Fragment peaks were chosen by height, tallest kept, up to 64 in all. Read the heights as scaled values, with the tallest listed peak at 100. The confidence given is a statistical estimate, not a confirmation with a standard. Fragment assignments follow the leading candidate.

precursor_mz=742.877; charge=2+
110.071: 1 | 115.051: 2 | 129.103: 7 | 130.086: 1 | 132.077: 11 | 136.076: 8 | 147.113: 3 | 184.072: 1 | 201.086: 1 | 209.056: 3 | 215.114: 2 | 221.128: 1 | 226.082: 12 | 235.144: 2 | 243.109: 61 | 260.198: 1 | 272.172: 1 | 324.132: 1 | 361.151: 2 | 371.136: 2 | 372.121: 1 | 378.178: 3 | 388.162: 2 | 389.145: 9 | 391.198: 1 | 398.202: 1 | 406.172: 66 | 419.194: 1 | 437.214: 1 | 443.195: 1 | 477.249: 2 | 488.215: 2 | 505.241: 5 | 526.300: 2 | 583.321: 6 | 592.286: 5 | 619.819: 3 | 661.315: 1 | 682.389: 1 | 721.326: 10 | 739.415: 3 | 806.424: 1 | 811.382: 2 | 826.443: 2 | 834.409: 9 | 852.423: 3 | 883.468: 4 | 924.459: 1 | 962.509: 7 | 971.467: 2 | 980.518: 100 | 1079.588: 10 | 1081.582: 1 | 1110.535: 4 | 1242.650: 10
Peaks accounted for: 147.113 (y1), 260.198 (y2), 526.300 (y4), 583.321 (y5), 682.389 (y6), 739.415 (y7), 826.443 (y8), 883.468 (y9), 980.518 (y10), 1079.588 (y11), 1242.650 (y12), 243.109 (b2), 406.172 (b3), 505.241 (b4), 129.103 (y1-H2O), 130.086 (y1-NH3), 962.509 (y10-H2O), 226.082 (b2-NH3), 388.162 (b3-H2O), 389.145 (b3-NH3), 488.215 (b4-NH3), 661.315 (b13-NH3++), 215.114 (a2), 378.178 (a3), 477.249 (a4), 324.132 (int(GHE)), 391.198 (int(QYV)), 398.202 (int(PGSGV)), 437.214 (int(GHEL)), 110.071 (Imm-H), 136.076 (Imm-Y)
Match: NQYVPGSGVGHELK
Conf.: 0.99
Elemental formula: C65H101N19O21 | Calculated mass: 1483.7419 Da | Share of listed intensity explained: 83% | Backbone bonds with an ion: 11 of 13 | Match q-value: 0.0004 | Neutral mass: 1483.739 Da | Stretches of unproven order: N1-Q2, H11-E12

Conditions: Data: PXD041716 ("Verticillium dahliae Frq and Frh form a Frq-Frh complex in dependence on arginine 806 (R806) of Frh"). The specimen is from Verticillium dahliae JR2. Sample details: strain: JR2; material: mycelium; medium: simulated xylem medium; time: 2 days; extract: GFP pull-down eluate. Protein digestion was performed with trypsin. Spectra from Q Exactive HF. Fragments with a clear isotope pattern were recalculated as singly charged ions.